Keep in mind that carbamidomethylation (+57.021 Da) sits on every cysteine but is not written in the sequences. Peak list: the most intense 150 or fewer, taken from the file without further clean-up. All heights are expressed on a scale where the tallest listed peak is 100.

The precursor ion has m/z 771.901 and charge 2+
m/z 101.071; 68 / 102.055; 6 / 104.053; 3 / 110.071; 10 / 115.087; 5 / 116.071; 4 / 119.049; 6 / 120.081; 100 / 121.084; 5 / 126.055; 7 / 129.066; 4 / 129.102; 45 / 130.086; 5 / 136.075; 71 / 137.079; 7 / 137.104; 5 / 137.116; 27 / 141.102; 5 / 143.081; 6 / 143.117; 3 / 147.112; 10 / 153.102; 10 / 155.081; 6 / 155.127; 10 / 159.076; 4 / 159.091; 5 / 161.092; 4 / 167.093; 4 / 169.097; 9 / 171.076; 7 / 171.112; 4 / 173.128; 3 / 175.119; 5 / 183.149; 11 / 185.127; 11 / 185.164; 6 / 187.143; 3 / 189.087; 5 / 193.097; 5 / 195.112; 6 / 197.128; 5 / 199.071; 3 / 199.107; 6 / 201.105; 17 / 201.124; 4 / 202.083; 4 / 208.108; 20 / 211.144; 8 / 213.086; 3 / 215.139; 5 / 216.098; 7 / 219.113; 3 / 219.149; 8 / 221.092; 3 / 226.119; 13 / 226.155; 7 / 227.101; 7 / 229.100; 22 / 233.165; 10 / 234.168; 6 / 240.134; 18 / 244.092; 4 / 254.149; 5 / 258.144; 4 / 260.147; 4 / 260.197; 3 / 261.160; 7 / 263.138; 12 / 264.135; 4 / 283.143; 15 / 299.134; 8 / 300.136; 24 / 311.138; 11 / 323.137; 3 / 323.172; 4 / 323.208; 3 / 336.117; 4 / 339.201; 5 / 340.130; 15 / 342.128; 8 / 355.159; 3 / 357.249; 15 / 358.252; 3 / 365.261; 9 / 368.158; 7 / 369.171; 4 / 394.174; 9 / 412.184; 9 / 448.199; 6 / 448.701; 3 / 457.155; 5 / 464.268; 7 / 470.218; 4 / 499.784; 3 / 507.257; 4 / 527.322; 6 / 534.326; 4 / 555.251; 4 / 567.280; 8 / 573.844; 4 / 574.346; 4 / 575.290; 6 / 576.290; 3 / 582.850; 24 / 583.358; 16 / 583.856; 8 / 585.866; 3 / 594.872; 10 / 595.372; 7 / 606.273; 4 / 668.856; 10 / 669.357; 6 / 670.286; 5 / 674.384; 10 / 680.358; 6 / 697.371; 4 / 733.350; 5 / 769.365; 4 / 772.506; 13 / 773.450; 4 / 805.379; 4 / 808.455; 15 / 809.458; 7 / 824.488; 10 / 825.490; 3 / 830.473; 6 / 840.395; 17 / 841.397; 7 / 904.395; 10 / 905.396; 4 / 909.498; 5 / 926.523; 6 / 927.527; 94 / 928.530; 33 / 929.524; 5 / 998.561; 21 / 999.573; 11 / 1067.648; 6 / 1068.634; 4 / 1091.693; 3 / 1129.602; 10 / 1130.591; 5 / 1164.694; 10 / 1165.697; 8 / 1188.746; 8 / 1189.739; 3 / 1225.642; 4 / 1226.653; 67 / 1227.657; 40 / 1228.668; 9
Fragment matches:
ion	m/z
y1 +R[+10.0083]	185.127
y4 +LTQ	527.322
y5 +F	674.384
y7 +GV	830.473
y8 +P	927.527
y8 2+	464.268
y9 +A	998.561
y9 2+	499.784
y10 +M	1129.602
y11 +P	1226.653
b2 +TS	189.087
y12-H2O 2+	668.856
b2-H2O	171.076
b3-H2O	299.134
a2	161.092
int APG	226.119
int PGV	254.149
int PMA	300.136
imm(Q)	101.071
imm(M)	104.053
imm(F)	120.081
imm(F) M+1	121.084
y12-H2O 2+ M+1	669.357
y8 M+1	928.530
y9 M+1	999.573
y11 M+1	1227.657
y11 M+2	1228.668
Proposed sequence: TSQPMAPGVFLTQR[+10.0083] (prob. 0.99)
Modifications: a heavy SILAC label on R14
Elemental formula: C61[13C]6H109N15[15N]4O20S
Intensity explained: 38%
Source protein: Lysine-specific demethylase PHF2 (PHF2, O75151)
Residues whose order the peaks leave open: T1-S2, G8-V9, L11-Q13

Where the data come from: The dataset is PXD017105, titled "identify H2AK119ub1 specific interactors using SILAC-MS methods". Organism(s): Homo sapiens. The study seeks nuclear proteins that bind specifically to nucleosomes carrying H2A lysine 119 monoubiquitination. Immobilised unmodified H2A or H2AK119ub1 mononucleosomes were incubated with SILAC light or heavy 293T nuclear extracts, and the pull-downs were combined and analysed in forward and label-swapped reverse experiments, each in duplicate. Experimental condition: strain: HEK293T; material: nuclear extract pull-down; extract: mononucleosome pull-down, in-gel digest; bait: H2AK119ub1 mononucleosome and unmodified H2A mononucleosome mixed. Enzymatic digestion was performed using trypsin. Acquisition: HCD on Q Exactive.